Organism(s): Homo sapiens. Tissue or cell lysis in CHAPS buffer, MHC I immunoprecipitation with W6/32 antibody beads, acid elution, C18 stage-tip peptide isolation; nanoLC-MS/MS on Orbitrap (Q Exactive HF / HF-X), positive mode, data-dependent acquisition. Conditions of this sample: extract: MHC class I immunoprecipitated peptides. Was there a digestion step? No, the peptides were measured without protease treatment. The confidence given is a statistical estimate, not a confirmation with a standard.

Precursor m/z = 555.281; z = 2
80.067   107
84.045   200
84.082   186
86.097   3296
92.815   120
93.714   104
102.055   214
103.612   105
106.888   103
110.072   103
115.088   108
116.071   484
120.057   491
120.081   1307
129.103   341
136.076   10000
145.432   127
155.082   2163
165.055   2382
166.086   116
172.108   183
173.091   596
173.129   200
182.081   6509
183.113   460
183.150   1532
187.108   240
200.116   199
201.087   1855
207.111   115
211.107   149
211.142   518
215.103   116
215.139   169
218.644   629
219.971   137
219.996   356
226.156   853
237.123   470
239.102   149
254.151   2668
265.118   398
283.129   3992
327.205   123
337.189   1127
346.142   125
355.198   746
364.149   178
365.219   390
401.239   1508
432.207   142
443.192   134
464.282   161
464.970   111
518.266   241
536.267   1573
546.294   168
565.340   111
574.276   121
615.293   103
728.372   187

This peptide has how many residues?
It has 10 residues.

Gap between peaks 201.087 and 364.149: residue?
The spacing comes out at 163.062. That corresponds to tyrosine (Y), residue mass 163.063.

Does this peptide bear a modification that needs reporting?
The answer is no.

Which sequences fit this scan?
EAYPLPGVTY
How sure: 0.99

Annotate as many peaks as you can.
182.081  y1+
283.129  y2+
536.267  y5+
201.087  b2+
364.149  b3+
574.276  b5+
728.372  b7+
265.118  y2-H2O+
518.266  y5-H2O+
346.142  b3-H2O+
443.192  b4-H2O+
102.055  a1+
173.091  a2+
546.294  a5+
155.082  int. PG
183.150  int. PL-CO
211.142  int. PL
254.151  int. PGV
355.198  int. PGVT
365.219  int. PLPG
84.045  imm E-H2O
86.097  imm L/I
136.076  imm Y

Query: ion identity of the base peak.
The peak at m/z 136.076 is assigned to imm Y, which represents the immonium ion of tyrosine.